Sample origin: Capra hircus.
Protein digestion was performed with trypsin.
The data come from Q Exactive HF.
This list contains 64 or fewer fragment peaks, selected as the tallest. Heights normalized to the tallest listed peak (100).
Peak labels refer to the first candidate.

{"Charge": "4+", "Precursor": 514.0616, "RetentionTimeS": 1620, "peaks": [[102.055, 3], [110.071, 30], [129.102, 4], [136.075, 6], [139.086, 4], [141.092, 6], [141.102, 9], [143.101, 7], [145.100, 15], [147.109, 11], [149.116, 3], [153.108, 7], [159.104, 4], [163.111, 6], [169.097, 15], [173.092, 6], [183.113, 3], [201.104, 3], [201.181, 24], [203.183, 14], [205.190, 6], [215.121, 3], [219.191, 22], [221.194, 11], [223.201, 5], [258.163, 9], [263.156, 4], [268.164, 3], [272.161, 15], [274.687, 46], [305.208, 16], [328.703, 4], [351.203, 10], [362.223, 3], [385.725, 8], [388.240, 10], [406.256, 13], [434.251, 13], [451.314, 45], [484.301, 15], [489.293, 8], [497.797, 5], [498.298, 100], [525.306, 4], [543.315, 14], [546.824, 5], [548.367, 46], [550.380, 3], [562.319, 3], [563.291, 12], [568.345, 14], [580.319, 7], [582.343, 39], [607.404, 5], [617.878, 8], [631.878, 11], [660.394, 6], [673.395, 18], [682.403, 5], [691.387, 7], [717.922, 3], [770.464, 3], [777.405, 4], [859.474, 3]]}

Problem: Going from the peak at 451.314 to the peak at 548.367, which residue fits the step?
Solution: Gap of 97.053 observed, consistent with residue mass 97.053 for proline (P).

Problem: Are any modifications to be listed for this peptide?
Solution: The answer is yes: an iTRAQ 8-plex tag on the N-terminus, an iTRAQ 8-plex tag on K3 and an iTRAQ 8-plex tag on K11.

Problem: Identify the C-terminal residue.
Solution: Lysine, symbol K.

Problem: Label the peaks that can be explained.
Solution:
451.314  y1
548.367  y2
274.687  y2²⁺
434.251  b1
563.291  b2
498.298  b3²⁺
546.824  b4²⁺
582.343  b5²⁺
631.878  b6²⁺
682.403  b7²⁺
717.922  b8²⁺
489.293  b3-H2O²⁺
673.395  b7-H2O²⁺
406.256  a1
141.102  int PA-CO
169.097  int PA
173.092  int TA
268.164  int PAV
102.055  Imm-E
305.208  tag ion

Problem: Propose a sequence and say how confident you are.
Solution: (+304.21)-EEK(+304.21)PAVTAAPK(+304.21), probability 99%

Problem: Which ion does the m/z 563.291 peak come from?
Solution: The ion b2 gives the peak at m/z 563.291; it corresponds to the first 2 residues (EE), charge 1+.

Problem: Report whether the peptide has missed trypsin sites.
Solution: No missed sites.